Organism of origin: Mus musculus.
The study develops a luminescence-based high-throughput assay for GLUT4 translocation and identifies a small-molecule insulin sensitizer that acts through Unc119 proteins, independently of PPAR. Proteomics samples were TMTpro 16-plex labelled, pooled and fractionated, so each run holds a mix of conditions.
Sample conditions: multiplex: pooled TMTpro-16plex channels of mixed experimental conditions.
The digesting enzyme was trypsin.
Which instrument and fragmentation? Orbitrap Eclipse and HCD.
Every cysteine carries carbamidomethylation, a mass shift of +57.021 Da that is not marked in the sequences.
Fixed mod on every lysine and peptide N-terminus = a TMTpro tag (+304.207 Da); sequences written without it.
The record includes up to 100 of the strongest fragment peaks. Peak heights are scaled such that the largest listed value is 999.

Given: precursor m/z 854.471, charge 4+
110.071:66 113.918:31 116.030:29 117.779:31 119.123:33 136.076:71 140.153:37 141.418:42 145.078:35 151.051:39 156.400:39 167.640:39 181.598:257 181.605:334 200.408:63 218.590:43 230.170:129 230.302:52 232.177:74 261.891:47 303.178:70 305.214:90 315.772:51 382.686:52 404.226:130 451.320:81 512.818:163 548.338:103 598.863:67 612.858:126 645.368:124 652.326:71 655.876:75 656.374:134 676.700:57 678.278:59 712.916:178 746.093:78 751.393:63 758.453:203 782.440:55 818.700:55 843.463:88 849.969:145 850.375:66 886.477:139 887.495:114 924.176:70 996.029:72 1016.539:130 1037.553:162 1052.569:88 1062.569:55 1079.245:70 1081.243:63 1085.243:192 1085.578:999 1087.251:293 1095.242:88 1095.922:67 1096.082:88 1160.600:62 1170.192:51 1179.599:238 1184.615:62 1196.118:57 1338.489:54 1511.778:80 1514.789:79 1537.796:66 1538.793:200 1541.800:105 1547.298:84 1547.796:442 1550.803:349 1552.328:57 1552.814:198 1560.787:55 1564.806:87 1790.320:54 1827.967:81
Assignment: SKAEAESLYQ(deam)SKYEELQITAGR
Reliability: 98%
Modified residues: deamidation on Q10; Elemental formula: C132[13C]21H247N31[15N]6O49; Theoretical neutral mass: 3413.8500 Da; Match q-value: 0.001; Source protein: Keratin, type II cytoskeletal 1 (KRT1, P04264); Protein's organism: Homo sapiens
Interpreted peaks: {"y_10": 1179.599, "y_7": 758.453, "b_8^2": 712.916, "b_4^2": 512.818, "y_12^2": 849.969, "b_15^3": 886.477, "b_7^2": 656.374, "y_9": 1016.539, "y_4": 404.226, "b_6^2": 612.858, "y_6": 645.368, "y_8": 887.495, "b_5^2": 548.338, "whole tag": 305.214, "b_14^3": 843.463, "y_15^2": 1052.569, "y_16^2": 1096.082, "y_13": 1827.967, "b_12^3": 746.093, "y_14^2": 996.029, "imm. Y": 136.076, "b_16^3": 924.176, "y_3": 303.178, "y_17^2": 1160.600, "y_18^2": 1196.118}